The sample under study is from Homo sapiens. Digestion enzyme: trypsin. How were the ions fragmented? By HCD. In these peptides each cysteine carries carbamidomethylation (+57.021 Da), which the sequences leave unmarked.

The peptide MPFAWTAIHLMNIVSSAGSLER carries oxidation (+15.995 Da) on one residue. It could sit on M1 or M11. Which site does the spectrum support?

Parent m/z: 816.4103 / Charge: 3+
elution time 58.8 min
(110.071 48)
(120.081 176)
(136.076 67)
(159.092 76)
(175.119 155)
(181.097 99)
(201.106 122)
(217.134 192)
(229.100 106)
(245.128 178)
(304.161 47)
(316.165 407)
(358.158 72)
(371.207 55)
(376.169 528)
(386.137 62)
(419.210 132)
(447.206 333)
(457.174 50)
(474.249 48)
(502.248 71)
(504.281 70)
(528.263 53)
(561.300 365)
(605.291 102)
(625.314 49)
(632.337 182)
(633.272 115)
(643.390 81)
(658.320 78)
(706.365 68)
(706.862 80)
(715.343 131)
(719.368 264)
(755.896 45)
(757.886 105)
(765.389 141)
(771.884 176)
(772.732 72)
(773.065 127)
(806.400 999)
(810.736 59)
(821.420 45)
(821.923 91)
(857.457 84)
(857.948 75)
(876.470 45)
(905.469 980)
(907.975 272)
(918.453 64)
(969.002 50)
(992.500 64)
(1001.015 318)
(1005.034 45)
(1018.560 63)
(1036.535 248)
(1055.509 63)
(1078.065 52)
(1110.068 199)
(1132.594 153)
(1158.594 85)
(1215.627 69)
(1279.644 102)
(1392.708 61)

Site: M11. Peptide: MPFAWTAIHLM[Oxidation]NIVSSAGSLER. M11, not M1, is consistent with b3 at 376.169, b4 at 447.206 and y18++ at 1001.015.

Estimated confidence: 0.99
Peak annotations:
110.07,immonium H
120.08,immonium F
159.09,immonium W
175.12,y1
201.11,a2
217.13,PF-CO internal
229.10,b2
245.13,PF internal
304.16,y2
316.17,PFA internal
358.16,b3-H2O
376.17,b3
419.21,a4
447.21,b4
502.25,PFAW internal
504.28,y4
528.26,b9++
561.30,y5
632.34,y6
658.32,b11++
715.34,b12++
719.37,y7
765.39,y14++
771.88,b13++
772.73,y21+++
773.07,y21+++ isotope
806.40,y8
810.74,parent-NH3+++
821.42,b14++
857.46,y16++
905.47,y9
907.98,y17++
918.45,b8
992.50,y18-NH3++
1001.02,y18++
1018.56,y10
1036.54,y19++
1055.51,b9
1078.07,y20-CH4SO++
1110.07,y20++
1132.59,y11
1158.59,y21++
1215.63,y12-CH4SO
1392.71,y13